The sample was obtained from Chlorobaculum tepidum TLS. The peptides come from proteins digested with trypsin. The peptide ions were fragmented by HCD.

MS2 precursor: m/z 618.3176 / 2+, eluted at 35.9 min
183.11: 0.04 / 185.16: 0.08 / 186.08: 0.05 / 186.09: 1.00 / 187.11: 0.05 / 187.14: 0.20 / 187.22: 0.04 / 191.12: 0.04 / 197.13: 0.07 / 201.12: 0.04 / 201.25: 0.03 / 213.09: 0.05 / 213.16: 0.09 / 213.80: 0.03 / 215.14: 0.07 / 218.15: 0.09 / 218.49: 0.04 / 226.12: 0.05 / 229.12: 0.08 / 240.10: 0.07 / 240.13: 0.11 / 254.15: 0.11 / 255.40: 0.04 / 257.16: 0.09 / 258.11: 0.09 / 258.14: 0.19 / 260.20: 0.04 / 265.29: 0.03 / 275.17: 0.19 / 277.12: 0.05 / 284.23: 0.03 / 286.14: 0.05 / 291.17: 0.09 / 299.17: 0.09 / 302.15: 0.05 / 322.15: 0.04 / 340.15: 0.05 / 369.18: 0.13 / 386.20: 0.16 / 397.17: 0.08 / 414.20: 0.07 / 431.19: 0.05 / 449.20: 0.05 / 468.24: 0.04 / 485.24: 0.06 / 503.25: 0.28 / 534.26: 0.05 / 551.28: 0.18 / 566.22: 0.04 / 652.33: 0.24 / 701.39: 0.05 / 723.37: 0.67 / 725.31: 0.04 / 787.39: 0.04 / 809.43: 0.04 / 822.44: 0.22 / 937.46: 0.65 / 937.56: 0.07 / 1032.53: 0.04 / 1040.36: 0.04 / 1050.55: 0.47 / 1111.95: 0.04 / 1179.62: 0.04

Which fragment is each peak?
b2+ 186.09, internal LD-CO 201.12, internal LD 229.12, internal EQ-H2O 240.10, y2-H2O+ 257.16, internal EQ 258.11, y2-NH3+ 258.14, y2+ 275.17, internal FE 277.12, internal DVA 286.14, b3+ 299.17, y3-H2O+ 386.20, b4-NH3+ 397.17, b4+ 414.20, internal ATFE 449.20, y4-NH3+ 534.26, y4+ 551.28, y5+ 652.33, y6+ 723.37, y7+ 822.44, y8+ 937.46, y9-H2O+ 1032.53, y9+ 1050.55

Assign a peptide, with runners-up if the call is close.
1) GQLDVATFEQK (confidence 99%)

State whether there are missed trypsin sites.
No.

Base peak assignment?
m/z 186.09 is identified as b2+, representing the first 2 residues (GQ), charge 1+.

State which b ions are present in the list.
b2, b3 and b4.